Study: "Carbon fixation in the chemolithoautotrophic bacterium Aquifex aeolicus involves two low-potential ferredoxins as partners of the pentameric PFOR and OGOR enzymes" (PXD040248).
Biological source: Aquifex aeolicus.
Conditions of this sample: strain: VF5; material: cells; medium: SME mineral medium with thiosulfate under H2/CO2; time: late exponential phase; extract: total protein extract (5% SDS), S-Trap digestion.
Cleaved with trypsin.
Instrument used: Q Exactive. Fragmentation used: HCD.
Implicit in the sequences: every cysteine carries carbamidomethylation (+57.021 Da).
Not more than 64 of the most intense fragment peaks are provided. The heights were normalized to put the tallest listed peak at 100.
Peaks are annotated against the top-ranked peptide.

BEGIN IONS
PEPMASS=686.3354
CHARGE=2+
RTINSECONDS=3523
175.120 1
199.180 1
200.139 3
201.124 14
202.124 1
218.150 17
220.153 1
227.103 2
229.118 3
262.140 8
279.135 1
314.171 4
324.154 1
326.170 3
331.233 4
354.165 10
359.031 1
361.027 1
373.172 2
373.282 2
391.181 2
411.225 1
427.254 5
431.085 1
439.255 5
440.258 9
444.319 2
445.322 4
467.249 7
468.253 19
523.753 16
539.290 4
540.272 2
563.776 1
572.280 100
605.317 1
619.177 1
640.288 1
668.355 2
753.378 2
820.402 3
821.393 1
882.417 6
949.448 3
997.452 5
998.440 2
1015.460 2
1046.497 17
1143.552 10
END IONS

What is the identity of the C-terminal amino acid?
That is lysine (K).

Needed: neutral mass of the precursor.
The calculation (m/z − 1.00728) × 2 returns 1370.656 Da.

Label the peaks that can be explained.
262.140 y2 | 391.181 y3 | 605.317 y5 | 820.402 y7 | 949.448 y8 | 1046.497 y9 | 523.753 y9 2+ | 1143.552 y10 | 572.280 y10 2+ | 229.118 b2 | 326.170 b3 | 373.172 y3-H2O | 201.124 a2 | 227.103 int(PE) | 324.154 int(PPE) | 202.124 a2 isotope

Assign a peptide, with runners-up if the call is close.
* DIPPESQTIEDK (confidence 99%)